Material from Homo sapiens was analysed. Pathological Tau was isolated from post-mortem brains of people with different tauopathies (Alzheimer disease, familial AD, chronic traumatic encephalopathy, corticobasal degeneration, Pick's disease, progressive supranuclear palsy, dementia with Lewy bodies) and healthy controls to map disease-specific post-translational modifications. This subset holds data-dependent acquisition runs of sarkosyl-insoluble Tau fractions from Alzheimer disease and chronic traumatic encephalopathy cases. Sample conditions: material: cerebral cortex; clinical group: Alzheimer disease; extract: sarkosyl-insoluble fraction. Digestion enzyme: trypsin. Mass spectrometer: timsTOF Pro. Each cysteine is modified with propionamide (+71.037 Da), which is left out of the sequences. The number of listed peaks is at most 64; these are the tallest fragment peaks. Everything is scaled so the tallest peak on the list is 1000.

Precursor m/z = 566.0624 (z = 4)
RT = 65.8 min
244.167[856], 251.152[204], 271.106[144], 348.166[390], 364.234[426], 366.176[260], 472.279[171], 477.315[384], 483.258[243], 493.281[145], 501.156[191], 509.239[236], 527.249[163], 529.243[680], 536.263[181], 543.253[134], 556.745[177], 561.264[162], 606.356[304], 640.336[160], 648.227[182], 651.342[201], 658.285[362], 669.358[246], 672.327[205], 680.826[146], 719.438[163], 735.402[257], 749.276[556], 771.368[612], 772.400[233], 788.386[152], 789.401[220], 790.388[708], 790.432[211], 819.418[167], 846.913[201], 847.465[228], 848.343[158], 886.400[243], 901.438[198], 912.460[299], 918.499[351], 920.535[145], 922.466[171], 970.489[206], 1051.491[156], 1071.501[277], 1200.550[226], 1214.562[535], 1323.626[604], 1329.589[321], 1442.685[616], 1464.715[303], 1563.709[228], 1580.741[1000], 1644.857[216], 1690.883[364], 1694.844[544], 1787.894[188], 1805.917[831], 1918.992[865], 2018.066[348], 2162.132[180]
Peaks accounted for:
| m/z | ion |
|---|---|
| 244.167 | y2 |
| 472.279 | y4 |
| 772.400 | y6 |
| 901.438 | y7 |
| 1918.992 | y16-17 |
| 2018.066 | b17 |
| 2162.132 | y18 |
Potential peptides:
- VLLLHLEEGKDLEYHLDPK (confidence 90%)
Modified residues: none
Chemical formula: C104H165N25O31
Monoisotopic mass: 2260.2103 Da
Precursor mass error: +4.5 ppm
Share of listed intensity explained: 14%
Cleavages seen: 5 of 18
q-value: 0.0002
Source protein: Unconventional myosin-Va (MYO5A, Q9Y4I1)
Position in protein: 37-55
Taxon: Homo sapiens
Order not shown by the fragments: L2-L12, Y14-H15, L16-D17, P18-K19